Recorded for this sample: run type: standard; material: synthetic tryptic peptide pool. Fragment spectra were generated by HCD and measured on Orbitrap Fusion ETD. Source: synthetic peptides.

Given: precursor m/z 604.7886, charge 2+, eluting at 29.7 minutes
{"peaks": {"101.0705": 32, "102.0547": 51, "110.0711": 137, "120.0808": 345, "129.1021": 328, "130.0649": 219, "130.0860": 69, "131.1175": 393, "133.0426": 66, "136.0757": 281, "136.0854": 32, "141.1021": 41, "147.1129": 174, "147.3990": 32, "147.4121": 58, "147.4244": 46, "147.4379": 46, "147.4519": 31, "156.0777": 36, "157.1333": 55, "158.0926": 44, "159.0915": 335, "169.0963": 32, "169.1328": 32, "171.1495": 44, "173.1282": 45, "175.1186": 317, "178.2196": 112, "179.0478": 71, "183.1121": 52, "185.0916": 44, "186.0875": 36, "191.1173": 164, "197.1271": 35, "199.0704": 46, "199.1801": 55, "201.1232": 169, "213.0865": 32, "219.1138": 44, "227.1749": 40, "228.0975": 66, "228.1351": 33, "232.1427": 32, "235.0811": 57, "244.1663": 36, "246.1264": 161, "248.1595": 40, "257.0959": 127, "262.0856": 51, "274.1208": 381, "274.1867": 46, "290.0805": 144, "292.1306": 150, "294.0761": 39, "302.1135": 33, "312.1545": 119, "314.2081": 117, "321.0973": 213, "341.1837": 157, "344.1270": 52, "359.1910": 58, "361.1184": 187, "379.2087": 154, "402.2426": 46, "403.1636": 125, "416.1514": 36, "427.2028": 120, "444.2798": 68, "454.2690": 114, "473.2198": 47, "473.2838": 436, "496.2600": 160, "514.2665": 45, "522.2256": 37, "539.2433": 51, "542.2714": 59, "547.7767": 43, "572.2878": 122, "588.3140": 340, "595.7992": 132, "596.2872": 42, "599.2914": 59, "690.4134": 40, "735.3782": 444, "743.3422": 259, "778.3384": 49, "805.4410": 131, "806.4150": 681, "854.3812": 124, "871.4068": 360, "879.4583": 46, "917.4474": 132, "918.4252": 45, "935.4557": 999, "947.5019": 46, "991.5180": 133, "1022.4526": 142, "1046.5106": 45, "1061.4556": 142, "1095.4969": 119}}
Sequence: LC[Carbamidomethyl]EAFDAQVR
Probability correct: 99%
Mods: carbamidomethylation on C2
Formula: C51H81N15O17S
Mass error: -2.4 ppm
Matched intensity: 40%
Cleavages seen: 9 of 9
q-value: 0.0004
Annotated peaks:
101.0705,imm(Q)
102.0547,imm(E)
120.0808,imm(F)
133.0426,imm(C(cam))
158.0926,y1-NH3
175.1186,y1
246.1264,a2
274.1208,b2
274.1867,y2
359.1910,y6-H2O²⁺
361.1184,internal C[Carbamidomethyl]EA
402.2426,y3
403.1636,b3
473.2838,y4
539.2433,y9-H2O²⁺
588.3140,y5
735.3782,y6
806.4150,y7
917.4474,y8-H2O
918.4252,y8-NH3
935.4557,y8
1095.4969,y9